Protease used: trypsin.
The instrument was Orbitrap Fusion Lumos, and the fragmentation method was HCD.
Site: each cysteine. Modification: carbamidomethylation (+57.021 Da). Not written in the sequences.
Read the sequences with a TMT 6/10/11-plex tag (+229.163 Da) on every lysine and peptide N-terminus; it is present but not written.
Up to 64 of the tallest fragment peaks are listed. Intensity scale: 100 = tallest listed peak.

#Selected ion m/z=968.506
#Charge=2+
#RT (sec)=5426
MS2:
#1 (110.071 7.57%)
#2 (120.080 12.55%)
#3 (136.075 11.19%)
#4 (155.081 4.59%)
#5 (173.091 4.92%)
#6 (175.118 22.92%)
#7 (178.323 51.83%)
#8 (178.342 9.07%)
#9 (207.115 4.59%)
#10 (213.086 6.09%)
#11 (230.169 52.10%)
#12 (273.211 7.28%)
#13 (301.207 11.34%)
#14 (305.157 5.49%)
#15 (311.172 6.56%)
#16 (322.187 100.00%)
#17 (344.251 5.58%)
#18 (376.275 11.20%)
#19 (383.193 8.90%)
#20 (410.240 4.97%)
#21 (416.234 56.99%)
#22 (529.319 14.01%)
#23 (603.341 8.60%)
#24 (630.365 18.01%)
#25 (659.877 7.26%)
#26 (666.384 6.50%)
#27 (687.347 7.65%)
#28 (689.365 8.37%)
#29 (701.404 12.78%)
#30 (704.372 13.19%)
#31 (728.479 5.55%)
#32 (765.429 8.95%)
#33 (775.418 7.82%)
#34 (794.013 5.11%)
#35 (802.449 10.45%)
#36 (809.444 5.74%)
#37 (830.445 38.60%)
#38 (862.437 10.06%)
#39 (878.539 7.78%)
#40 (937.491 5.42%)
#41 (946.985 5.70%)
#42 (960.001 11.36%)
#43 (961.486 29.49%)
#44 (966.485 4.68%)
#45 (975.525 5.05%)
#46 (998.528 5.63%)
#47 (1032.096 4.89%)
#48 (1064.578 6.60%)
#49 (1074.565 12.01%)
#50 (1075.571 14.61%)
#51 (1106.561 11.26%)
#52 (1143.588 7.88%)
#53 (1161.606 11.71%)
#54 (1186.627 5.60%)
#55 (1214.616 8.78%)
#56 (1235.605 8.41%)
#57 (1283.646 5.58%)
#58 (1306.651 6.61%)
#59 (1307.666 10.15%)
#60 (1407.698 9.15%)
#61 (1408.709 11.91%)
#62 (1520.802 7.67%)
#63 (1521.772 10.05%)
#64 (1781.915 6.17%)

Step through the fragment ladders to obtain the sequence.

The neutral mass of the precursor (m/z 968.506, 2+) is 1934.997 Da.

Stepping through the y ions from the C-terminus, beginning from water plus a proton (19.018):
y1 175.118: +156.100 = R
y2 322.187: +147.069 = F
y(n) 704.372: +382.185 = a gap of unknown composition
y(n) 775.418: +71.046 = A
y(n) 862.437: +87.019 = S
y(n) 975.525: +113.088 = L/I
y(n) 1106.561: +131.036 = M
y(n) 1235.605: +129.044 = E
y(n) 1306.651: +71.046 = A
y(n) 1407.698: +101.047 = T
Step from the last y ion to MH+: 528.31 = possibly L/I + W, after taking off the terminal +229.16

b ladder from the N-terminus, baseline proton = 1.007:
b1 301.207: +300.200 = A with the terminal +229.16
b2 416.234: +115.027 = D
b3 529.319: +113.085 = L/I
b4 630.365: +101.046 = T
b5 701.404: +71.039 = A
b6 830.445: +129.041 = E
b7 961.486: +131.041 = M
b8 1074.565: +113.079 = L/I
b9 1161.606: +87.041 = S

Partial sequence: ADLTAEMLSA<382.185>FR. Leu and Ile weigh the same, so both are written L.

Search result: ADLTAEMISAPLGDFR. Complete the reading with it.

The gap of 382.185 is PLGD, calculated 382.185.
Peptide mass: 1934.997 Da (calculated).

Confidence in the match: 0.99
Fragment matches: 175.118: y1 | 322.187: y2 | 704.372: y6 | 775.418: y7 | 862.437: y8 | 975.525: y9 | 1106.561: y10 | 1235.605: y11 | 1306.651: y12 | 1407.698: y13 | 301.207: b1 | 416.234: b2 | 529.319: b3 | 630.365: b4 | 701.404: b5 | 830.445: b6 | 961.486: b7 | 1074.565: b8 | 1161.606: b9 | 305.157: y2-NH3 | 687.347: y6-NH3 | 1143.588: b9-H2O | 1214.616: b10-H2O | 273.211: a1 | 802.449: a6 | 960.001: precursor-NH3++ | 155.081: internal TA-H2O | 173.091: internal TA | 383.193: internal PLGD | 120.080: imm(F) | 230.169: intact tag | 1075.571: b8 isotope | 1408.709: y13 isotope